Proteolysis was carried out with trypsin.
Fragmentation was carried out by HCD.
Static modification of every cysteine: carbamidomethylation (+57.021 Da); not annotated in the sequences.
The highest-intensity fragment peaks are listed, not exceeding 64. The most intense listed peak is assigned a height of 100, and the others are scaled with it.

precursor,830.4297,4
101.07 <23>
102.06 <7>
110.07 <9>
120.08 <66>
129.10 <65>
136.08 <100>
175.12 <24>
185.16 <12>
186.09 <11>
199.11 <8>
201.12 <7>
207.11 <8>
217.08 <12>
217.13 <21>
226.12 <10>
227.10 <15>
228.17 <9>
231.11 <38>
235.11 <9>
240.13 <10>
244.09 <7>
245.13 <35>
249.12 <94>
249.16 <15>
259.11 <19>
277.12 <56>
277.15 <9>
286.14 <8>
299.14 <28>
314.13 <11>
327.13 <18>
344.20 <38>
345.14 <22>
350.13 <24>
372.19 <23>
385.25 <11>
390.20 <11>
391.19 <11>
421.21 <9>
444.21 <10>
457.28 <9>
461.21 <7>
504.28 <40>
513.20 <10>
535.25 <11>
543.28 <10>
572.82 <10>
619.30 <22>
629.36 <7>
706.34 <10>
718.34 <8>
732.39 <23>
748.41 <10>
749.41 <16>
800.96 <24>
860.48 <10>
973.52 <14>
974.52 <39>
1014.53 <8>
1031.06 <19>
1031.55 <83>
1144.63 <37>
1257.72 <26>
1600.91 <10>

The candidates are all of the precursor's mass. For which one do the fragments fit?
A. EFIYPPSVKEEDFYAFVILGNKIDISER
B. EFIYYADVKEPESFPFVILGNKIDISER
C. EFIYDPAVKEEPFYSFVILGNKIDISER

The answer is B, EFIYYADVKEPESFPFVILGNKIDISER.

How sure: 99%
Marked peaks: 102.06 -> a1, 120.08 -> F immonium, 136.08 -> Y immonium, 175.12 -> y1, 199.11 -> internal EP-28, 201.12 -> internal IS, 207.11 -> internal YA-28, 217.08 -> internal ES, 217.13 -> internal FP-28, 227.10 -> internal EP, 228.17 -> internal VK, 235.11 -> internal YA, 245.13 -> internal FP, 249.12 -> a2, 249.16 -> internal IY-28, 259.11 -> b2-18, 277.12 -> b2, 277.15 -> internal IY, 286.14 -> internal ADV, 299.14 -> internal YY-28, 314.13 -> internal PES, 327.13 -> internal YY, 344.20 -> internal PFV, 350.13 -> internal YAD, 372.19 -> b3-18, 390.20 -> b3, 391.19 -> y3, 457.28 -> internal PFVI, 504.28 -> y4, 513.20 -> internal YYAD, 535.25 -> b4-18, 572.82 -> y10^2+, 619.30 -> y5, 629.36 -> y11^2+, 732.39 -> y6, 800.96 -> y14^2+, 860.48 -> y7, 973.52 -> y17-18^2+, 974.52 -> y8, 1014.53 -> y9-17, 1031.55 -> y9, 1144.63 -> y10, 1257.72 -> y11, 1600.91 -> y14